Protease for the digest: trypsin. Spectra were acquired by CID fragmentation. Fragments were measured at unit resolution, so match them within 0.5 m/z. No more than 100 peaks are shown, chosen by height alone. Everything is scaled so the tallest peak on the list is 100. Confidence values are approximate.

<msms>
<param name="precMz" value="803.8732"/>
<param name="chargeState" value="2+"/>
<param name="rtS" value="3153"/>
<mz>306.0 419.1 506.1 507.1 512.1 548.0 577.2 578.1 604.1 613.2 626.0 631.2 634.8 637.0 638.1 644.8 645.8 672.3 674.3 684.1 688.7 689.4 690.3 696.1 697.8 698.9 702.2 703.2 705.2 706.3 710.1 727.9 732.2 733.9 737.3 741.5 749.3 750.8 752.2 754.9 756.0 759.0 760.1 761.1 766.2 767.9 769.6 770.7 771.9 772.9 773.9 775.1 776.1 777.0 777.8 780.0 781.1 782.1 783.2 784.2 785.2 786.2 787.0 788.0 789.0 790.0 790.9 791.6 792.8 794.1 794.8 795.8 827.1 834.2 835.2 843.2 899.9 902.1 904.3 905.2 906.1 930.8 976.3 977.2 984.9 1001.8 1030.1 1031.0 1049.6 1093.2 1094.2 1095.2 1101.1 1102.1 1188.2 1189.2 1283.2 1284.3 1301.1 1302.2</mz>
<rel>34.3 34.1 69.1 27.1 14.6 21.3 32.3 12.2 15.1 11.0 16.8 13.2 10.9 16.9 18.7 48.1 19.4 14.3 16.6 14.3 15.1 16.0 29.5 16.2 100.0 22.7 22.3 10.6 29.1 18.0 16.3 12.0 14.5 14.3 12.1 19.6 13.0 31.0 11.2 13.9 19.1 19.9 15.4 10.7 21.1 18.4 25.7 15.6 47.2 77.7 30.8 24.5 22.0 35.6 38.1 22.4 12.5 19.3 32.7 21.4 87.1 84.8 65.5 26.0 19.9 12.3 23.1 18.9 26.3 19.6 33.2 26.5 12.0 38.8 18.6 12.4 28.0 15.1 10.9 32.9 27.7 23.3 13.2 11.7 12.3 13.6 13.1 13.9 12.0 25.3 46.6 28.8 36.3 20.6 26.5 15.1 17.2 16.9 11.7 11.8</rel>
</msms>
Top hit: DLSADEAAEQASIMR
Confidence: 0.99
Molecular formula: C64H107N19O27S | Theoretical neutral mass: 1605.7305 Da | Share of listed intensity explained: 18% | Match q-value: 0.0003 | Measured neutral mass: 1605.732 Da | Residues whose order the peaks leave open: D1-E6, M14-R15
Explained peaks: {"306.0": "y2", "419.1": "y3", "506.1": "y4", "507.1": "y4 M+1", "577.2": "y5", "578.1": "y5 M+1", "631.2": "b6", "684.1": "b7-H2O", "702.2": "b7", "703.2": "b7 M+1", "705.2": "y6", "794.8": "precursor-H2O++", "834.2": "y7", "835.2": "y7 M+1", "902.1": "b9", "905.2": "y8", "976.3": "y9"}